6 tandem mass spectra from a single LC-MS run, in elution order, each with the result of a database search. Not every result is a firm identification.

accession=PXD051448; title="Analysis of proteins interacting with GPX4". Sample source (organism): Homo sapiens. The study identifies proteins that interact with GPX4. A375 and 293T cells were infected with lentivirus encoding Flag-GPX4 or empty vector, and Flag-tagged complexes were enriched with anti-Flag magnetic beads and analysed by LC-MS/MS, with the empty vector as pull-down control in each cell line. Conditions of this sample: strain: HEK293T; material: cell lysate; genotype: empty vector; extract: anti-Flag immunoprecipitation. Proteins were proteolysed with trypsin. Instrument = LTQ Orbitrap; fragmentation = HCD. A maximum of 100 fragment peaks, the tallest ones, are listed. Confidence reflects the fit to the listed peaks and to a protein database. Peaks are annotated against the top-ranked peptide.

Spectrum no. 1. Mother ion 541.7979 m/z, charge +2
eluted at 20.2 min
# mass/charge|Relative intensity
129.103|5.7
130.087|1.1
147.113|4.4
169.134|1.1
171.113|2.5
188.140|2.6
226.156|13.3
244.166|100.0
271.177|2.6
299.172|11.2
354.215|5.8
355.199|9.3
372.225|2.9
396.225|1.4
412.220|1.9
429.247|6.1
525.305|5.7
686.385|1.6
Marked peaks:
686.385	y6
Likeliest peptide: AEPVEVVAP(+15.99)R
Chance of being right: 0.35
Neutral mass: 1081.581 Da

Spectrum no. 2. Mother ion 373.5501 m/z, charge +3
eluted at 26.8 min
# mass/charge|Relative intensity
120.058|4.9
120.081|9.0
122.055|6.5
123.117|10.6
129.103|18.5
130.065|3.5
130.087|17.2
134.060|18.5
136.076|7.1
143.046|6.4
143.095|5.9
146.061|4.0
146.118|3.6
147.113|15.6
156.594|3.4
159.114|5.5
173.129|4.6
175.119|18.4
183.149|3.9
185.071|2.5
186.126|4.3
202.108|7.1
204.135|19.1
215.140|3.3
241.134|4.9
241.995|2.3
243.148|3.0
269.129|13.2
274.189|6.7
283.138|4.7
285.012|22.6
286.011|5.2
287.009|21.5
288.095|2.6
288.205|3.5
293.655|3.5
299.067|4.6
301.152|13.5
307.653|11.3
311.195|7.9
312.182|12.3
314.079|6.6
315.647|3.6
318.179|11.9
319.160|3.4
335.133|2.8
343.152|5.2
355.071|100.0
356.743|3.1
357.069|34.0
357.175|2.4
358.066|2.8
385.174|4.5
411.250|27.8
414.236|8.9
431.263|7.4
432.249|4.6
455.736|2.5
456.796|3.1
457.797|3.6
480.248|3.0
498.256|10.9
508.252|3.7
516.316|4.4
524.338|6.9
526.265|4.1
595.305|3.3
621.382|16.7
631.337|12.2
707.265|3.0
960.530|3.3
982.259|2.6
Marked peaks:
175.119	y1 +R
312.182	y2 +H
156.594	y2 2+
411.250	y3 +V
524.338	y4 +I
621.382	y5 +P
311.195	y5 2+
385.174	b4
498.256	b5 +L
595.305	b6 +P
480.248	b5-H2O
Likeliest peptide: S(-18.01)VSELPIVHR
Chance of being right: 0.40
Other contenders: SVS(-18.01)ELPIVHR [0.40]; SVSE(-18.01)LPIVHR [0.05]
Neutral mass: 1117.628 Da

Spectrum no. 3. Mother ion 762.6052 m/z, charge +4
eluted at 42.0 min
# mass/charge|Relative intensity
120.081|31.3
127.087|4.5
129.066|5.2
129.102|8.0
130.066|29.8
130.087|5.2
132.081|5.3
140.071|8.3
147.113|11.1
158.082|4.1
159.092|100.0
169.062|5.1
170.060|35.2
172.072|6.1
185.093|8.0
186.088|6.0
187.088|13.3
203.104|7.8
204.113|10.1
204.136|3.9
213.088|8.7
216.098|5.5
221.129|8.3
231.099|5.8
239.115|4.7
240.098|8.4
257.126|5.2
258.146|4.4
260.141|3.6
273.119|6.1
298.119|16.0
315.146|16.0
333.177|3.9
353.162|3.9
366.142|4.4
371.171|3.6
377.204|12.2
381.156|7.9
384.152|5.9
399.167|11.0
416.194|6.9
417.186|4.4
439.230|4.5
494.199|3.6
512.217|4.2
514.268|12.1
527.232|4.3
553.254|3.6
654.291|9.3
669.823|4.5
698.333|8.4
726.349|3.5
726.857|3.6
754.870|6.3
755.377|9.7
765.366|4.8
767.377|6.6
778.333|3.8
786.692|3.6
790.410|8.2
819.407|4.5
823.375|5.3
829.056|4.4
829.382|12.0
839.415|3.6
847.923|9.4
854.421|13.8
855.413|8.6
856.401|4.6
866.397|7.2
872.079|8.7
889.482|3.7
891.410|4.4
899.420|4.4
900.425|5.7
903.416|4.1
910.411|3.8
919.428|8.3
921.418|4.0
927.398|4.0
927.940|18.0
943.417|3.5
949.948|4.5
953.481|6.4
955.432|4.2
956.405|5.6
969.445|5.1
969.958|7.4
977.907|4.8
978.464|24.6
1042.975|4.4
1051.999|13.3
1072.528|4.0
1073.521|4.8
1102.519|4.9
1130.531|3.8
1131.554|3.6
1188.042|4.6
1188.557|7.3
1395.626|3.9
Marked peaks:
147.113	y1 +K
377.204	y3 +TE
514.268	y4 +H
765.366	y6 +NH
1072.528	y9 +GLH
698.333	y11 2+ +H(+57.02)E
754.870	y12 2+ +L
847.923	y14 2+ +SV
927.940	y15 2+ +C(+57.02)
978.464	y16 2+ +T
1051.999	y17 2+ +F
1102.519	y18 2+ +T
1188.042	y20 2+ +GN
231.099	b2 +ET
129.102	y1-H2O
130.087	y1-NH3
258.146	y2-H2O
130.066	y2-NH3 2+
839.415	y14-NH3 2+
919.428	y15-NH3 2+
969.445	y16-H2O 2+
969.958	y16-NH3 2+
213.088	b2-H2O
399.167	b3-H2O
527.232	b4-H2O
927.398	b8-H2O
203.104	a2
172.072	internal GN
186.088	internal QG
216.098	internal NT
239.115	internal HT
257.126	internal QQ
273.119	internal GNT
315.146	internal WQ
416.194	internal TWQ
120.081	F immonium
159.092	W immonium
755.377	y12 2+ 13C
Likeliest peptide: ETWQQGNTFTC(+57.02)SVLH(+57.02)EGLHNHHTEK
Chance of being right: 0.35
Other contenders: ETWQQGNTFTC(+57.02)SVLHEGLH(+57.02)NHHTEK [0.20]; ETWQQGNTFTC(+57.02)SVLHE(+57.02)GLHNHHTEK [0.15]
Neutral mass: 3046.392 Da

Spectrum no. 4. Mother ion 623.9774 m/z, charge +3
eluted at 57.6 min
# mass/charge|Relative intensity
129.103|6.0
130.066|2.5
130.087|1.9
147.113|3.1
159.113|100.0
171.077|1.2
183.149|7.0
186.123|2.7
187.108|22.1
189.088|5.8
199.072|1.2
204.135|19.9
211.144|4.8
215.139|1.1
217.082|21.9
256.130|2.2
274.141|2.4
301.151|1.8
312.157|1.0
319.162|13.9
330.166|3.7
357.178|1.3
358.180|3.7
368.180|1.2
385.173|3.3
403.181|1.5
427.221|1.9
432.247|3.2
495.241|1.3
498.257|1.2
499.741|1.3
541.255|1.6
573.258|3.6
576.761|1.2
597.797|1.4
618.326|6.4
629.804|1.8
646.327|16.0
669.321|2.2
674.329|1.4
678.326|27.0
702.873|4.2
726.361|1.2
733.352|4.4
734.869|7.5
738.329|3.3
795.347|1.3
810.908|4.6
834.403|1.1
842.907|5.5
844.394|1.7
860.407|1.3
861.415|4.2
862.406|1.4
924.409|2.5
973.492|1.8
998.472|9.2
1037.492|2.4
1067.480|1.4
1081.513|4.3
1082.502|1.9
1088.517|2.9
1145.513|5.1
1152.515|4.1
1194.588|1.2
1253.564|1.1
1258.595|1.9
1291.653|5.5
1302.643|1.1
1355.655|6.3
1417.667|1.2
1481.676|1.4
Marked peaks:
147.113	y1 +K
204.135	y2 +G
187.108	b2 +SV
274.141	b3 +S
403.181	b4 +E
862.406	b15 2+
129.103	y1-H2O
130.087	y1-NH3
186.123	y2-H2O
301.151	y3-NH3
669.321	y11-NH3 2+
256.130	b3-H2O
385.173	b4-H2O
498.257	b5-H2O
159.113	a2
183.149	internal LP-CO
189.088	internal SE-CO
199.072	internal SE-H2O
211.144	internal LP
217.082	internal SE
312.157	internal SEL-H2O
330.166	internal SEL
358.180	internal PIM(+15.99)
427.221	internal SELP
495.241	internal PIM(+15.99)H
738.329	internal PIM(+15.99)HQD
Likeliest peptide: SVSELPIM(+15.99)HQDWLNGK
Chance of being right: 0.30
Neutral mass: 1868.910 Da

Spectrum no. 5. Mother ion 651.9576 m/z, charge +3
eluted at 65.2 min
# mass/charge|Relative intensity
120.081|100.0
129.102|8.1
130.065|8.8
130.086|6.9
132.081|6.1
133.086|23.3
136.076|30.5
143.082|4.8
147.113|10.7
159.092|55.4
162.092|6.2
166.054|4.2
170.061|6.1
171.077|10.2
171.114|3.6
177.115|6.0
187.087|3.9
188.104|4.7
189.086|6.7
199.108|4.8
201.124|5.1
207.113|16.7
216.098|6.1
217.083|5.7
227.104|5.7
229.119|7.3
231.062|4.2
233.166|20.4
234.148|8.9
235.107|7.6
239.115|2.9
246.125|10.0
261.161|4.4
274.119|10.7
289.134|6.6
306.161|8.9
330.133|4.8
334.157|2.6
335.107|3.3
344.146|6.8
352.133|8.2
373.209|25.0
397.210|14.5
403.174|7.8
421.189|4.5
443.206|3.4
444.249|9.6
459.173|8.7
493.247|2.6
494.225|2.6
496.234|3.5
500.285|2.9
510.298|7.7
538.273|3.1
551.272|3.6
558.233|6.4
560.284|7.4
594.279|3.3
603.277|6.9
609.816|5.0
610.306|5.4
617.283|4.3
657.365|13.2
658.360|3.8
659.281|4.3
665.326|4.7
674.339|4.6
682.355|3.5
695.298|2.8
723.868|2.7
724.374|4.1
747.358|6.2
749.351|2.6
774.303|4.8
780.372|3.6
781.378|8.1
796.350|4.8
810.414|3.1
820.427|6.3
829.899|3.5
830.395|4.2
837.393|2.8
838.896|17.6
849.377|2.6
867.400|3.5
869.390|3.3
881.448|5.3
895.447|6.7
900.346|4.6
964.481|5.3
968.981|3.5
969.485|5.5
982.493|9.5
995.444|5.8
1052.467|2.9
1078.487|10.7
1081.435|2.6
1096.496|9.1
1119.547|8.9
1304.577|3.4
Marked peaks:
147.113	y1 +K
234.148	y2 +S
397.210	y3 +Y
199.108	y3 2+
510.298	y4 +L
657.365	y5 +F
820.427	y6 +Y
964.481	y8 +GS
869.390	y15 2+
217.083	b2 +N(+0.98)T
774.303	b7
129.102	y1-H2O
130.086	y1-NH3
837.393	y15-CH4SO 2+
494.225	b5-H2O
189.086	a2
120.081	F immonium
136.076	Y immonium
Likeliest peptide: N(+0.98)TPPTM(+15.99)DTDGSYFLYSK
Chance of being right: 0.70
Other contenders: NTPPTM(+15.99)DTDGSYFLYSK at M+1 [0.20]
Neutral mass: 1952.851 Da

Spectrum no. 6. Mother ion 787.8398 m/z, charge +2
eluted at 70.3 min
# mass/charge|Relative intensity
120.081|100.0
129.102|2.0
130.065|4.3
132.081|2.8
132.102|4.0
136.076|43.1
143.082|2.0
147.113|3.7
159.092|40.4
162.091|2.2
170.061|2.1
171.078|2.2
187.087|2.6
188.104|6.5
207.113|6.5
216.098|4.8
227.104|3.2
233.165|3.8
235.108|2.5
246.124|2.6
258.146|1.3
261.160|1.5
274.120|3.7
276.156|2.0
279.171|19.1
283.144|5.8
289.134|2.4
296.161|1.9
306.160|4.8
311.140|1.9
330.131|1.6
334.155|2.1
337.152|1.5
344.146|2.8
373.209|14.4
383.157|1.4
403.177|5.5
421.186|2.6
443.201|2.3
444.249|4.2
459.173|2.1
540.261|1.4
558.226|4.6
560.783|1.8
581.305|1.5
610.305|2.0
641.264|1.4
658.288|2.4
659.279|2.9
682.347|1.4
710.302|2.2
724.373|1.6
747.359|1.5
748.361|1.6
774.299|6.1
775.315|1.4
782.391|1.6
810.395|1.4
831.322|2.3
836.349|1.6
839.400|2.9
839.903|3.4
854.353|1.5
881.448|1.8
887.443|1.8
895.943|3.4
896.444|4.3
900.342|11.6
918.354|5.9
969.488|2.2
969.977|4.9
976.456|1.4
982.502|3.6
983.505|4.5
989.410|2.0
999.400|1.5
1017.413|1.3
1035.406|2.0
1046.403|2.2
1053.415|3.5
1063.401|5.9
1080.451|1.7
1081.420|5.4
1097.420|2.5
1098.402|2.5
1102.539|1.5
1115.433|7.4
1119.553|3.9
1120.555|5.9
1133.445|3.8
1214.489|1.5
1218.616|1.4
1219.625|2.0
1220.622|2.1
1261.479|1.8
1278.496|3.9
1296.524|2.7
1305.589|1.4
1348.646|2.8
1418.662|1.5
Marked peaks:
132.102	y1 +L
279.171	y2 +F
216.098	b2 +NT
658.288	b6
1046.403	b10
1133.445	b11 +S
261.160	y2-H2O
641.264	b6-NH3
1115.433	b11-H2O
1278.496	b12-H2O
188.104	a2
283.144	internal YF-CO
296.161	internal TPP
311.140	internal YF
558.226	internal PPTM(+15.99)D
120.081	F immonium
136.076	Y immonium
Likeliest peptide: NTPPTM(+15.99)DTDGSYFL
Chance of being right: 0.65
Other contenders: NTP(+15.99)PTMDTDGSYFL [0.10]
Neutral mass: 1573.665 Da